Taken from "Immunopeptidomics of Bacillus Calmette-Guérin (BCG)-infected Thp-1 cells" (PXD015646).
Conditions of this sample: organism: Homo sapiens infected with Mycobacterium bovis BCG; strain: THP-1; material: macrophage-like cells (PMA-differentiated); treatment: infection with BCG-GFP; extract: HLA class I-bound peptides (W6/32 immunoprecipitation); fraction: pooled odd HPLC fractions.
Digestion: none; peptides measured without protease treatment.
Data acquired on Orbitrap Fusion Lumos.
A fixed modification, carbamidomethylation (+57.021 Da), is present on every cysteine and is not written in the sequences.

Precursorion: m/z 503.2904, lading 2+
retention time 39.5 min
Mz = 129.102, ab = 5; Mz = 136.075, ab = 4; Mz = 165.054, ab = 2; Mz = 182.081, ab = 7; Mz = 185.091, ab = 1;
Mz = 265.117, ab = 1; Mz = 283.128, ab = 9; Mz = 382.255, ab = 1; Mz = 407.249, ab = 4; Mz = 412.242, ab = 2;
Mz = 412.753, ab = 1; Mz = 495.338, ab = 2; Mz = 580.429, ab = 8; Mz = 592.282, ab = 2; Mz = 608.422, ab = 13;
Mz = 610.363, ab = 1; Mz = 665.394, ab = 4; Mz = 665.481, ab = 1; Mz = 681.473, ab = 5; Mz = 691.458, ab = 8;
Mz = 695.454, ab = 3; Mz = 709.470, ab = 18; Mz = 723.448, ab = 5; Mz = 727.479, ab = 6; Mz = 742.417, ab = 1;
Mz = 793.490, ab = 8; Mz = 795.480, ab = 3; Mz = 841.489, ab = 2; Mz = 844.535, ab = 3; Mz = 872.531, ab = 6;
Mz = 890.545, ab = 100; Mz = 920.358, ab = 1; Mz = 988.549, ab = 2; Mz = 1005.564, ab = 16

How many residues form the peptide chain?
8 residues in total.

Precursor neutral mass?
1004.566 Da, which is the difference m/z − 1.00728 multiplied by 2.

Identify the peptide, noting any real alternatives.
DPKRIITY - near certain

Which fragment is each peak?
imm Y = 136.075, y1 = 182.081, a2 = 185.091, y2-H2O = 265.117, y2 = 283.128, internal-PKR = 382.255, b7++ = 412.753, internal-PKRI = 495.338, internal-PKRII = 608.422, b5 = 610.363, y5 = 665.394, a6 = 695.454, internal-PKRIIT = 709.470, b6 = 723.448, y6 = 793.490, y7-H2O = 872.531, y7 = 890.545, prec = 1005.564